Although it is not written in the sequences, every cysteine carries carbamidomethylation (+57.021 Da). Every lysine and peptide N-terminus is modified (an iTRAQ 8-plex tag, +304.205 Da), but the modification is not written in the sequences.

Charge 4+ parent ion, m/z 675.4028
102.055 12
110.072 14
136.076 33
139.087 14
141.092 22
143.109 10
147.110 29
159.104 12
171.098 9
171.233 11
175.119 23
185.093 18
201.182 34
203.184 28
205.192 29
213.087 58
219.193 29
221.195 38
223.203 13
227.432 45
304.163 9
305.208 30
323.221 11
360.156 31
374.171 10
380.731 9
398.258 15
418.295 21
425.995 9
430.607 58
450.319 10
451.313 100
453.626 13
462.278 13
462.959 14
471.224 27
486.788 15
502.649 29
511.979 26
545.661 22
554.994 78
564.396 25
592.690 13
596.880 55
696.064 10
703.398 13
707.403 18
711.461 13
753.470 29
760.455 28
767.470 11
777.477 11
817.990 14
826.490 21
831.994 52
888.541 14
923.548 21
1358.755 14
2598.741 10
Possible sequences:
- RGIEKPPFELPDFIK (prob. 99%)
Modified residues: only the fixed ones
Elemental formula: C106[13C]21H204N29[15N]3O31
Theoretical neutral mass: 2697.5986 Da
Mass error: -6.1 ppm
Backbone bonds with an ion: 11 of 14
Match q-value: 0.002
Neutral mass: 2697.582 Da
Order not fixed by the main ion series: R1-E4
Assignments: 102.055 -> imm E, 185.093 -> int. PD-CO, 213.087 -> int. PD, 305.208 -> whole tag, 360.156 -> int. PDF, 374.171 -> int. PFE, 380.731 -> b_4²⁺, 398.258 -> b_5³⁺, 430.607 -> b_6³⁺, 451.313 -> y_1, 462.278 -> y_5²⁺, 462.959 -> b_7³⁺, 471.224 -> int. PPFE, 511.979 -> b_8³⁺, 554.994 -> b_9³⁺, 564.396 -> y_2, 592.690 -> b_10³⁺, 596.880 -> b_5²⁺, 711.461 -> y_3, 760.455 -> b_4, 767.470 -> b_8²⁺, 826.490 -> y_4, 831.994 -> b_9²⁺, 888.541 -> b_10²⁺, 923.548 -> y_5

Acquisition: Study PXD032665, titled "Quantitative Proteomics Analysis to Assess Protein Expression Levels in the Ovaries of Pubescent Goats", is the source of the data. The sample was sourced from Capra hircus. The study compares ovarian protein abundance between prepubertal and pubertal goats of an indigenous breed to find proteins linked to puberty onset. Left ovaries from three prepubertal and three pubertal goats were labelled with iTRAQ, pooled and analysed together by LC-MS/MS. Enzyme used for proteolysis: trypsin. The mass spectrometer was Q Exactive HF.